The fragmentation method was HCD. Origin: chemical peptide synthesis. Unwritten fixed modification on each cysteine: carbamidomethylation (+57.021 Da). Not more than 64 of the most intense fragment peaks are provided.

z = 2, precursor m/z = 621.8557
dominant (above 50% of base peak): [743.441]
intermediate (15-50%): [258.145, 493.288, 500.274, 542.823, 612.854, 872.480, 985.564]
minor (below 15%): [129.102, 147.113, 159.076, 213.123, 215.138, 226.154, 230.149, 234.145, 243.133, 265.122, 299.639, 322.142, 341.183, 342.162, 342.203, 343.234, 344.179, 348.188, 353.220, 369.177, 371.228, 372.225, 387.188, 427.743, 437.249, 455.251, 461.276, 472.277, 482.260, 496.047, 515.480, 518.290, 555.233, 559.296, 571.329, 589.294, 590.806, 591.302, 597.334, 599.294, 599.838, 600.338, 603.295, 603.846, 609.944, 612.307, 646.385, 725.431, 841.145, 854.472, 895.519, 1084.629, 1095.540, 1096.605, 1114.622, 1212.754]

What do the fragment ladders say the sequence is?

The uncharged mass of the precursor at m/z 621.8557 (2+) is 1241.697 Da.

y series, read from the C-terminus, starting from water plus a proton (19.018):
y1 147.113: +128.095 = K
y2 234.145: +87.032 = S
y 348.188: +114.043 = tentatively N, or G + G
y 461.276: +113.088 = L/I
y 518.290: +57.014 = G
y 646.385: +128.095 = K
y 743.441: +97.056 = P
y 872.480: +129.039 = E
y 985.564: +113.084 = L/I
y 1084.629: +99.065 = V
From the last y ion to the whole peptide (MH+): 158.08 = a gap, perhaps A + S, or G + T

b ions in order from the N-terminus, measured from a proton (1.007):
b2 159.076: +158.069 = a gap, perhaps A + S, or G + T
b3 258.145: +99.069 = V
b4 371.228: +113.083 = L/I
b5 500.274: +129.046 = E
b6 597.334: +97.060 = P
b7 725.431: +128.097 = K
b9 895.519: +170.088 = a gap, perhaps A + V, or G + L/I
b 1096.605: +201.086 = a gap, perhaps N + S
The last b ion falls 128.09 short of MH+ minus water, which corresponds to K

That gives [158.069 Da]VLEPKGL[114.043 Da]SK; these steps do not settle the rest. Read L as L or I.

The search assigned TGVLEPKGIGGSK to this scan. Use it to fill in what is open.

- TG: calculated 158.069, observed 158.069
- GG: calculated 114.043, observed 114.043
Whole peptide: calculated 1241.698 Da, measured 1241.697.

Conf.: near certain
Ion assignments: y1-H2O at 129.102; y1 at 147.113; b2 at 159.076; internal LE-CO at 215.138; internal PK at 226.154; a3 at 230.149; y2 at 234.145; internal LE at 243.133; b3 at 258.145; internal VLE at 342.203; a4 at 343.234; y4 at 348.188; b4-H2O at 353.220; b4 at 371.228; y8++ at 372.225; y9-H2O++ at 427.743; y5 at 461.276; a5 at 472.277; b5-H2O at 482.260; y10++ at 493.288; b5 at 500.274; y6 at 518.290; y11++ at 542.823; y12++ at 571.329; b6 at 597.334; precursor-H2O++ at 612.854; y7 at 646.385; b7 at 725.431; y8 at 743.441; y9-H2O at 854.472; y9 at 872.480; b9 at 895.519; y10 at 985.564; y11 at 1084.629; b12 at 1096.605